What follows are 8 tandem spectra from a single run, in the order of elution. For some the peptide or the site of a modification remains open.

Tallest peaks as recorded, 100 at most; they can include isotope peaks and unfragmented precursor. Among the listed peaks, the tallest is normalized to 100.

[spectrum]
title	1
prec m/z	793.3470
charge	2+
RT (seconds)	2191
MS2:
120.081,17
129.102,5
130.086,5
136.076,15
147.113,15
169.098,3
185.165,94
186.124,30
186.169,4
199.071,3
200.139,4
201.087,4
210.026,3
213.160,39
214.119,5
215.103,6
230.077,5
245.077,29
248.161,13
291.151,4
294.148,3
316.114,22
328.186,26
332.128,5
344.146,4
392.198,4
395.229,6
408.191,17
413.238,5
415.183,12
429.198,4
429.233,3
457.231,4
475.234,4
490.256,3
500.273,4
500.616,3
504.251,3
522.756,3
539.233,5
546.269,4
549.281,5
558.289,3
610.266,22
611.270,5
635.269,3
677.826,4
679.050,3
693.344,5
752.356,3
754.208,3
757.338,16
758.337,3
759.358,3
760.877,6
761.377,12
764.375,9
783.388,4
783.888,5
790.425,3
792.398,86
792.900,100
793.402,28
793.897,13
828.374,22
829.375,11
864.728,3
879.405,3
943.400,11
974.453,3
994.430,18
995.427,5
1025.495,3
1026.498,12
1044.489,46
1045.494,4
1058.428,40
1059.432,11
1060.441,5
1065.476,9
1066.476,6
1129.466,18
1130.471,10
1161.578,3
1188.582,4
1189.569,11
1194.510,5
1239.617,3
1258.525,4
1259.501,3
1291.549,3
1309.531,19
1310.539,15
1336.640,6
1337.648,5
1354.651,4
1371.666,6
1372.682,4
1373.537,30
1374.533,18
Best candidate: IVDEAN(deam)DAFAMNM(ox)K
Match confidence: fairly high, 85%
Other candidates: IVDEAN(deam)DAFAM(ox)NMK - very low, 10%
Same sequence; the site is what is uncertain.
Molecular formula: C66H104N16O25S2; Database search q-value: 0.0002; Protein: Heme oxygenase 1 (pbsA1, P72849); Location: 188-201; Taxon: Synechocystis sp.
Marked peaks, taking the likeliest candidate: 120.081 (immonium F), 129.102 (y1-H2O), 130.086 (y1-NH3), 147.113 (y1), 185.165 (a2), 186.169 (a2 iso1), 201.087 (internal EA), 213.160 (b2), 215.103 (internal VD), 245.077 (internal DE), 294.148 (y2), 316.114 (internal DEA), 328.186 (b3), 344.146 (internal VDE), 408.191 (y3), 415.183 (internal VDEA), 429.233 (a4), 457.231 (b4), 475.234 (y4-CH4SO), 539.233 (y4), 546.269 (y5-CH4SO), 610.266 (y5), 611.270 (y5 iso1), 693.344 (y6-CH4SO), 757.338 (y6), 758.337 (y6 iso1), 764.375 (y7-CH4SO), 828.374 (y7), 829.375 (y7 iso1), 879.405 (y8-CH4SO), 943.400 (y8), 994.430 (y9-CH4SO), 995.427 (y9-CH4SO iso1), 1058.428 (y9), 1059.432 (y9 iso1), 1060.441 (y9 iso2), 1129.466 (y10), 1130.471 (y10 iso1), 1194.510 (y11-CH4SO), 1309.531 (y12-CH4SO), 1310.539 (y12-CH4SO iso1), 1373.537 (y12), 1374.533 (y12 iso1)

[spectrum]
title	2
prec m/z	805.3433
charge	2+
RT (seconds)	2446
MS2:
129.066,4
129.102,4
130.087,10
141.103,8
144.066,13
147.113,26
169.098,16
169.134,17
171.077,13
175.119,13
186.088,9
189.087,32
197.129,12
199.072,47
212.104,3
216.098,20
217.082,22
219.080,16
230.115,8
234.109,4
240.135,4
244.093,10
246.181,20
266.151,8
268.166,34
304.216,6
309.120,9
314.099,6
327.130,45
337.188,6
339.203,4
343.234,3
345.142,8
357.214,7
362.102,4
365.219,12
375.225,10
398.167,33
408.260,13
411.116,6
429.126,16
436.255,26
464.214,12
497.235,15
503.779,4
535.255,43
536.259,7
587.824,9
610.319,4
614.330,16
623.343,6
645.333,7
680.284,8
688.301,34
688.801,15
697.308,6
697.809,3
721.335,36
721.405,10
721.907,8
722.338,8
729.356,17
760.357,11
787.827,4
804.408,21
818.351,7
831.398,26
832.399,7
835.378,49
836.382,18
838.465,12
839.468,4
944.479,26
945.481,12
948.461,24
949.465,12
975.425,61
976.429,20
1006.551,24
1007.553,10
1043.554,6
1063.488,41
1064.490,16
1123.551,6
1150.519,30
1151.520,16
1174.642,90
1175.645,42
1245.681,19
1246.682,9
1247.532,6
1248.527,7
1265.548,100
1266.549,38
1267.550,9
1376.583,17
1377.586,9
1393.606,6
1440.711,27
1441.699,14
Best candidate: DTQN(deam)SDLNWC(cam)EVK
Match confidence: high, 99%
Other candidates: -
Molecular formula: C66H100N18O27S; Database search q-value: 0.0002; Protein: Slr0333 protein (slr0333, Q55541); Location: 72-84; Taxon: Synechocystis sp.
Marked peaks: 129.102 (y1-H2O), 130.087 (y1-NH3), 147.113 (y1), 189.087 (a2), 199.072 (b2-H2O), 212.104 (internal TQ-H2O), 216.098 (internal QN(deam)-CO), 217.082 (b2), 230.115 (internal TQ), 244.093 (internal QN(deam)), 246.181 (y2), 327.130 (b3-H2O), 345.142 (b3), 357.214 (y3-H2O), 375.225 (y3), 535.255 (y4), 536.259 (y4 iso1), 688.301 (y11-H2O++), 688.801 (y11-H2O++ iso1), 697.308 (y11++), 697.809 (y11++ iso1), 721.335 (y5), 722.338 (y5 iso1), 818.351 (y6-NH3), 835.378 (y6), 836.382 (y6 iso1), 948.461 (y7), 949.465 (y7 iso1), 1063.488 (y8), 1064.490 (y8 iso1), 1150.519 (y9), 1151.520 (y9 iso1), 1247.532 (y10-H2O), 1248.527 (y10-NH3), 1265.548 (y10), 1266.549 (y10 iso1), 1267.550 (y10 iso2), 1376.583 (y11-NH3), 1377.586 (y11-NH3 iso1), 1393.606 (y11)

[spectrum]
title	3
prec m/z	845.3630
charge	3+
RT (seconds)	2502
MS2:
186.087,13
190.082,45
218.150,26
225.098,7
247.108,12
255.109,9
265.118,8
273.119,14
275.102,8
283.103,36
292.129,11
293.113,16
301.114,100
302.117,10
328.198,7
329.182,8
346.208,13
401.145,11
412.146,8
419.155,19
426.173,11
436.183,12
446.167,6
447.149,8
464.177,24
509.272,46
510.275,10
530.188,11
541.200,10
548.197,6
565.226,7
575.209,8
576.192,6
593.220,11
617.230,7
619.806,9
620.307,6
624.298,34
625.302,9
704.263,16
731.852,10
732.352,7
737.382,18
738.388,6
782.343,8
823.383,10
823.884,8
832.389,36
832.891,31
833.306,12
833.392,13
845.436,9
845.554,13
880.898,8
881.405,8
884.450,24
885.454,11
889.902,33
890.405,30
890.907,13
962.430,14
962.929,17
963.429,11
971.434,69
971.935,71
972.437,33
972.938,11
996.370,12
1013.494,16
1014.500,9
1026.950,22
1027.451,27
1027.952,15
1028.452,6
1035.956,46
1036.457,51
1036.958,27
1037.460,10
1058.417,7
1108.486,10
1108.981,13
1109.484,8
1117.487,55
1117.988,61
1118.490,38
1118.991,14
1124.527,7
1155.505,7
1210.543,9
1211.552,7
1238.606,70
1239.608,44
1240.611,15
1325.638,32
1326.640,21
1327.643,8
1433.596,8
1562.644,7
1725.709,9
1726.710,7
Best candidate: N(deam)GQYEYDGGSHSPQEFIDYQAK
Match confidence: high, 98%
Other candidates: -
Molecular formula: C111H152N28O41; Protein: Enolase (eno, P77972); Location: 257-278; Taxon: Synechocystis sp.
Marked peaks: 186.087 (internal GQ), 218.150 (y2), 225.098 (internal SH), 265.118 (internal YE-CO), 273.119 (a3), 275.102 (internal YE-H2O), 283.103 (b3-H2O), 292.129 (internal QY), 293.113 (internal YE), 301.114 (b3), 302.117 (b3 iso1), 328.198 (y3-H2O), 329.182 (y3-NH3), 346.208 (y3), 436.183 (a4), 446.167 (b4-H2O), 447.149 (b4-NH3), 464.177 (b4), 509.272 (y4), 510.275 (y4 iso1), 565.226 (a5), 575.209 (b5-H2O), 576.192 (b5-NH3), 593.220 (b5), 619.806 (y10++), 620.307 (y10++ iso1), 624.298 (y5), 625.302 (y5 iso1), 731.852 (y12++), 732.352 (y12++ iso1), 737.382 (y6), 738.388 (y6 iso1), 823.383 (y15-H2O++), 823.884 (y15-H2O++ iso1), 832.389 (y15++), 832.891 (y15++ iso1), 833.392 (y15++ iso2), 880.898 (y16-H2O++), 881.405 (y16-H2O++ iso1), 884.450 (y7), 885.454 (y7 iso1), 889.902 (y16++), 890.405 (y16++ iso1), 890.907 (y16++ iso2), 962.430 (y17-H2O++), 962.929 (y17-H2O++ iso1), 963.429 (y17-H2O++ iso2), 971.434 (y17++), 971.935 (y17++ iso1), 972.437 (y17++ iso2), 972.938 (y17++ iso3), 1013.494 (y8), 1014.500 (y8 iso1), 1026.950 (y18-H2O++), 1027.451 (y18-H2O++ iso1), 1027.952 (y18-H2O++ iso2), 1028.452 (y18-H2O++ iso3), 1035.956 (y18++), 1036.457 (y18++ iso1), 1036.958 (y18++ iso2), 1037.460 (y18++ iso3), 1108.486 (y19-H2O++), 1108.981 (y19-H2O++ iso1), 1109.484 (y19-H2O++ iso2), 1117.487 (y19++), 1117.988 (y19++ iso1), 1118.490 (y19++ iso2), 1118.991 (y19++ iso3), 1124.527 (y9-NH3), 1238.606 (y10), 1239.608 (y10 iso1), 1240.611 (y10 iso2), 1325.638 (y11), 1326.640 (y11 iso1), 1327.643 (y11 iso2)

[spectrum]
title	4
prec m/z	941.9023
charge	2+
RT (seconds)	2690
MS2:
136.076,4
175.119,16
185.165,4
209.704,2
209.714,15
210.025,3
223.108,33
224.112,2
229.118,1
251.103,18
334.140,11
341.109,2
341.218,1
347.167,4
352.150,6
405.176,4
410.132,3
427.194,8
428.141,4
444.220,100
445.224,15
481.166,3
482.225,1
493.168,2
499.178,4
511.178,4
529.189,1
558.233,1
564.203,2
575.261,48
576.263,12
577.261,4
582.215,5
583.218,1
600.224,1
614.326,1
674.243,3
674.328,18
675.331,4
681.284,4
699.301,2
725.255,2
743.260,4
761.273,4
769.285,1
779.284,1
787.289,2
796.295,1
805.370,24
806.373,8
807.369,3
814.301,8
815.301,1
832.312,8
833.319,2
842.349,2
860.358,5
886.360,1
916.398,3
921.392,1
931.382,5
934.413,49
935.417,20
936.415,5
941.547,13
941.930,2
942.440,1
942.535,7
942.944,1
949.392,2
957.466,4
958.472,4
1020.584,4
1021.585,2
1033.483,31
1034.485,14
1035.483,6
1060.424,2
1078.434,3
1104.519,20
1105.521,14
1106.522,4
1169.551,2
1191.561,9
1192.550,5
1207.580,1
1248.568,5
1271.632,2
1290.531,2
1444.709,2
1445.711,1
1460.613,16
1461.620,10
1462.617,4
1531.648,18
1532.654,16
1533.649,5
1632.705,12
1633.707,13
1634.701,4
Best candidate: SYTAD(-h2o)DGSAVEMVMPGDR
Match confidence: low, 45%
Other candidates: SYTADD(-h2o)GSAVEMVMPGDR - low, 45%
Same sequence; the site is what is uncertain.
Protein: Elongation factor Tu (tuf, P74227); Location: 344-361; Taxon: Synechocystis sp.
Marked peaks, taking the likeliest candidate: 136.076 (immonium Y), 175.119 (y1), 223.108 (a2), 224.112 (a2 iso1), 229.118 (internal VE), 251.103 (b2), 334.140 (b3-H2O), 341.109 (internal AD(-h2o)DG), 347.167 (y3), 352.150 (b3), 405.176 (b4-H2O), 427.194 (y4-NH3), 444.220 (y4), 445.224 (y4 iso1), 558.233 (y5-NH3), 575.261 (y5), 576.263 (y5 iso1), 577.261 (y5 iso2), 674.243 (b7-H2O), 674.328 (y6), 675.331 (y6 iso1), 761.273 (b8-H2O), 779.284 (b8), 805.370 (y7), 806.373 (y7 iso1), 832.312 (b9-H2O), 833.319 (b9-H2O iso1), 916.398 (y8-H2O), 921.392 (a10), 931.382 (b10-H2O), 934.413 (y8), 935.417 (y8 iso1), 936.415 (y8 iso2), 949.392 (b10), 1033.483 (y9), 1034.485 (y9 iso1), 1035.483 (y9 iso2), 1060.424 (b11-H2O), 1078.434 (b11), 1104.519 (y10), 1105.521 (y10 iso1), 1106.522 (y10 iso2), 1191.561 (y11), 1248.568 (y12), 1290.531 (b13-H2O), 1460.613 (y14), 1461.620 (y14 iso1), 1462.617 (y14 iso2), 1531.648 (y15), 1532.654 (y15 iso1), 1533.649 (y15 iso2), 1632.705 (y16), 1633.707 (y16 iso1), 1634.701 (y16 iso2)

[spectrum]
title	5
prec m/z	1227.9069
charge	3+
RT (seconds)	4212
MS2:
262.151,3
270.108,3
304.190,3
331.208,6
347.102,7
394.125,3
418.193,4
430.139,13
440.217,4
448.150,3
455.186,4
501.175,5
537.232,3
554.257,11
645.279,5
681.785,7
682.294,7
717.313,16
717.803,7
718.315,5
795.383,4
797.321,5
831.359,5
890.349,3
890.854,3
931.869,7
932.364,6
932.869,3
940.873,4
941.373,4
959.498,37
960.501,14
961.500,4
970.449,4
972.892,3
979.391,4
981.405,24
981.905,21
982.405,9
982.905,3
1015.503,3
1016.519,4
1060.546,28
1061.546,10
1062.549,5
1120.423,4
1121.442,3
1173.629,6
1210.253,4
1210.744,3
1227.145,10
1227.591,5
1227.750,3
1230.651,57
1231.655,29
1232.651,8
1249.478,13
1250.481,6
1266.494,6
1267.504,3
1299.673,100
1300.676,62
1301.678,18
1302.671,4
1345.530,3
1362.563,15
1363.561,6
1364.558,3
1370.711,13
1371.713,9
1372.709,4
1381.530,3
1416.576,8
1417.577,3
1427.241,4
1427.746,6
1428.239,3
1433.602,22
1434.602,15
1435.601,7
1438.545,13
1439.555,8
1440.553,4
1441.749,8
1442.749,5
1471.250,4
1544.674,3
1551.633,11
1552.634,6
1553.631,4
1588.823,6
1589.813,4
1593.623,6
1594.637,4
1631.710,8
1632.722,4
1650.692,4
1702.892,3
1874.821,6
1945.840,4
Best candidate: LQTLLQDEQGIDYDLVNAVLGN(deam)GETNC(cam)DEAQSR at M+2
Match confidence: medium, 65%
Other candidates: -
Marked peaks: 262.151 (y2), 979.391 (y8), 1249.478 (y11-NH3), 1250.481 (y11-NH3 iso1), 1266.494 (y11), 1267.504 (y11 iso1), 1381.530 (y12), 1438.545 (y13), 1439.555 (y13 iso1), 1440.553 (y13 iso2), 1551.633 (y14), 1552.634 (y14 iso1), 1553.631 (y14 iso2), 1650.692 (y15)

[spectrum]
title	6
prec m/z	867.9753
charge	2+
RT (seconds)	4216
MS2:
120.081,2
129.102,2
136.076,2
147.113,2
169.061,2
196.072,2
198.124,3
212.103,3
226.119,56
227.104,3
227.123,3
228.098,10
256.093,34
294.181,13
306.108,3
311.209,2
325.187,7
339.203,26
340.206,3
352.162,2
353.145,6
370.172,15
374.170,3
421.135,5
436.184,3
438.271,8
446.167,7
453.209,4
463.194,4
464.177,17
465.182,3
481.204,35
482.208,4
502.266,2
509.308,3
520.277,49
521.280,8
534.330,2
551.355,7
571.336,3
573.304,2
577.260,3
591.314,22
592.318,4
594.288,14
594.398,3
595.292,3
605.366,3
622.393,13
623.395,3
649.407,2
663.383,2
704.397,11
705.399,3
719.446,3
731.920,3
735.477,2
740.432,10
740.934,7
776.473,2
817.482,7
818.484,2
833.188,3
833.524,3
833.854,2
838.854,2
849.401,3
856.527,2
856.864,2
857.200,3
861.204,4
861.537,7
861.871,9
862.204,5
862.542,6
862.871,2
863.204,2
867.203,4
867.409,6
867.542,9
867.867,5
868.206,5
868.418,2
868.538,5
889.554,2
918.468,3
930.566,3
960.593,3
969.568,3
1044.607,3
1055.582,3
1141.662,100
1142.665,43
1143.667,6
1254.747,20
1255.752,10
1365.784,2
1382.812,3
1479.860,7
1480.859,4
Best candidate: (+26)-DNPQLPNLLLAPEFK
Match confidence: medium, 80%
Other candidates: -
Marked peaks: 120.081 (immonium F), 129.102 (y1-H2O), 147.113 (y1), 198.124 (internal PQ-CO), 212.103 (internal NP), 226.119 (internal PQ), 227.104 (internal PE), 227.123 (internal PQ iso1), 228.098 (a2), 256.093 (b2), 294.181 (y2), 325.187 (internal LPN), 339.203 (internal PQL), 340.206 (internal PQL iso1), 353.145 (b3), 374.170 (internal PEF), 438.271 (internal LPNL), 453.209 (a4), 463.194 (b4-H2O), 464.177 (b4-NH3), 465.182 (b4-NH3 iso1), 481.204 (b4), 482.208 (b4 iso1), 502.266 (y4-H2O), 520.277 (y4), 521.280 (y4 iso1), 551.355 (internal PNLLL), 571.336 (y10++), 573.304 (y5-H2O), 577.260 (b5-NH3), 591.314 (y5), 592.318 (y5 iso1), 594.288 (b5), 595.292 (b5 iso1), 622.393 (internal PNLLLA), 623.395 (internal PNLLLA iso1), 663.383 (internal PQLPNL), 704.397 (y6), 705.399 (y6 iso1), 731.920 (y13-NH3++), 740.432 (y13++), 740.934 (y13++ iso1), 817.482 (y7), 818.484 (y7 iso1), 918.468 (b8), 930.566 (y8), 1044.607 (y9), 1141.662 (y10), 1142.665 (y10 iso1), 1143.667 (y10 iso2), 1254.747 (y11), 1255.752 (y11 iso1), 1365.784 (y12-NH3), 1382.812 (y12), 1479.860 (y13), 1480.859 (y13 iso1)

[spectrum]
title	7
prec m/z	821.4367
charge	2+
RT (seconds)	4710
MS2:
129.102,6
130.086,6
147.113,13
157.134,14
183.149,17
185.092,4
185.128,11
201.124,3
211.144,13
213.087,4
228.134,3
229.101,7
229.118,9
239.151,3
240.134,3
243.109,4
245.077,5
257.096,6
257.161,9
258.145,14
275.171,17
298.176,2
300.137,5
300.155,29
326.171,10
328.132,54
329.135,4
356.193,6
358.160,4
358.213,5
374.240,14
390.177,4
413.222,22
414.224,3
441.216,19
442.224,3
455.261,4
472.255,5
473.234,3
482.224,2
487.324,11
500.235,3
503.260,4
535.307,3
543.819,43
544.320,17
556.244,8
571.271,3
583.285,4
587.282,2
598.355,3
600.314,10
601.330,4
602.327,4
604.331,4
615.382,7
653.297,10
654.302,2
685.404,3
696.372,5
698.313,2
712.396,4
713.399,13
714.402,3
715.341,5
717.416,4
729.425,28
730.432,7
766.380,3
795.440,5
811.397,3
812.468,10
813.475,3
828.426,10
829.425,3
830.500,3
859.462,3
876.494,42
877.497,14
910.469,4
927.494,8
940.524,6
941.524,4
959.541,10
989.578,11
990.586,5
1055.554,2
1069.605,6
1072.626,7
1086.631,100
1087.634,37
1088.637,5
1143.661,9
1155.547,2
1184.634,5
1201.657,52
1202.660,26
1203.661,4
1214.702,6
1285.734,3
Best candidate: C(pyrocam)IAIDPLFNQLVQK
Match confidence: medium, 75%
Other candidates: -
Marked peaks: 129.102 (y1-H2O), 130.086 (y1-NH3), 147.113 (y1), 157.134 (internal IA-CO), 183.149 (internal PL-CO), 185.092 (internal DP-CO), 185.128 (internal IA), 201.124 (internal ID-CO), 211.144 (internal PL), 213.087 (internal DP), 228.134 (internal VQ), 229.101 (a2), 229.118 (internal ID), 243.109 (internal NQ), 257.096 (b2), 257.161 (y2-H2O), 258.145 (y2-NH3), 275.171 (y2), 300.137 (a3), 300.155 (internal AID), 326.171 (internal IDP), 328.132 (b3), 329.135 (b3 iso1), 356.193 (internal NQL), 358.213 (internal PLF), 374.240 (y3), 390.177 (internal FNQ), 413.222 (a4), 414.224 (a4 iso1), 441.216 (b4), 442.224 (b4 iso1), 455.261 (internal NQLV), 472.255 (internal PLFN), 487.324 (y4), 503.260 (internal LFNQ), 535.307 (y9-NH3++), 543.819 (y9++), 544.320 (y9++ iso1), 556.244 (b5), 598.355 (y5-NH3), 600.314 (internal PLFNQ), 601.330 (y10++), 615.382 (y5), 653.297 (b6), 654.302 (b6 iso1), 712.396 (y6-NH3), 713.399 (internal PLFNQL), 714.402 (internal PLFNQL iso1), 729.425 (y6), 730.432 (y6 iso1), 766.380 (b7), 859.462 (y7-NH3), 876.494 (y7), 877.497 (y7 iso1), 989.578 (y8), 990.586 (y8 iso1), 1069.605 (y9-NH3), 1086.631 (y9), 1087.634 (y9 iso1), 1088.637 (y9 iso2), 1155.547 (b10), 1184.634 (y10-NH3), 1201.657 (y10), 1202.660 (y10 iso1), 1203.661 (y10 iso2)

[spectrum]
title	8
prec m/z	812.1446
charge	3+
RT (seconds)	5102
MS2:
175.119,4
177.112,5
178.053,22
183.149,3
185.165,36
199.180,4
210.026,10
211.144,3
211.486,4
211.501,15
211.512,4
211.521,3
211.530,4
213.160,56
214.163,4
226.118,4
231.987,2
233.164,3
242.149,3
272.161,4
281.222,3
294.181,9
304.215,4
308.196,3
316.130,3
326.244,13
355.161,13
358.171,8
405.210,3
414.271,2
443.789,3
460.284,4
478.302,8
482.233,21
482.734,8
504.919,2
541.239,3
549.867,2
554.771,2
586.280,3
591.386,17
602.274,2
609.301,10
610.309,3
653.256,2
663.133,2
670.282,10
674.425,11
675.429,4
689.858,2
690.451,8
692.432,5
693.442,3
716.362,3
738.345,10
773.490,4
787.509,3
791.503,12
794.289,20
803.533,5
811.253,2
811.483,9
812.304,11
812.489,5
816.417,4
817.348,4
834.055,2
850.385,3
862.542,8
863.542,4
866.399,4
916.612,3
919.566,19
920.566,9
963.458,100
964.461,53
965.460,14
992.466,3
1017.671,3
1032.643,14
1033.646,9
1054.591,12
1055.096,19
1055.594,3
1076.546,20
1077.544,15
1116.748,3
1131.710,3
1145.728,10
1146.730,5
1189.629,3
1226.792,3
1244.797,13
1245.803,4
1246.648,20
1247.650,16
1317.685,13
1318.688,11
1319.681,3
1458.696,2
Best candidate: VLLPPLGLITVAGILPQEWEFK at M+1
Match confidence: high, 99%
Other candidates: -
Molecular formula: C119H189N25O29; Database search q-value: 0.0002; Protein: Uncharacterized methyltransferase sll1242 (sll1242, P42349); Location: 28-49; Taxon: Synechocystis sp.
Marked peaks: 183.149 (internal LP-CO), 185.165 (a2), 211.144 (internal LP), 213.160 (b2), 214.163 (b2 iso1), 226.118 (internal PQ), 242.149 (internal AGI), 272.161 (internal TVA), 294.181 (y2), 308.196 (internal LPP), 316.130 (internal EW), 326.244 (b3), 355.161 (internal PQE), 405.210 (y3-H2O), 478.302 (internal PPLGL), 482.233 (y7++), 482.734 (y7++ iso1), 541.239 (internal PQEW), 591.386 (internal PPLGLI), 609.301 (y4), 610.309 (y4 iso1), 670.282 (internal PQEWE), 690.451 (b7), 738.345 (y5), 803.533 (b8), 817.348 (internal PQEWEF), 866.399 (y6), 963.458 (y7), 964.461 (y7 iso1), 965.460 (y7 iso2), 1017.671 (b10), 1054.591 (y19++), 1055.096 (y19++ iso1), 1055.594 (y19++ iso2), 1076.546 (y8), 1077.544 (y8 iso1), 1116.748 (b11), 1189.629 (y9), 1226.792 (b13-H2O), 1244.797 (b13), 1245.803 (b13 iso1), 1246.648 (y10), 1247.650 (y10 iso1), 1317.685 (y11), 1318.688 (y11 iso1), 1319.681 (y11 iso2)

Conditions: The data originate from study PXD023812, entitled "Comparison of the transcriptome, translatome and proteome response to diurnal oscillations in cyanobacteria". Organism of origin: Synechocystis sp. PCC 6803 substr. GT-I. Sample details: strain: PCC 6803 substrain GT-I; material: cells; medium: BG-11; setting: turbidostat photobioreactor, artificial day-night light regime, 7% CO2. Protease used: trypsin. Run on Q Exactive HF, fragmented with HCD.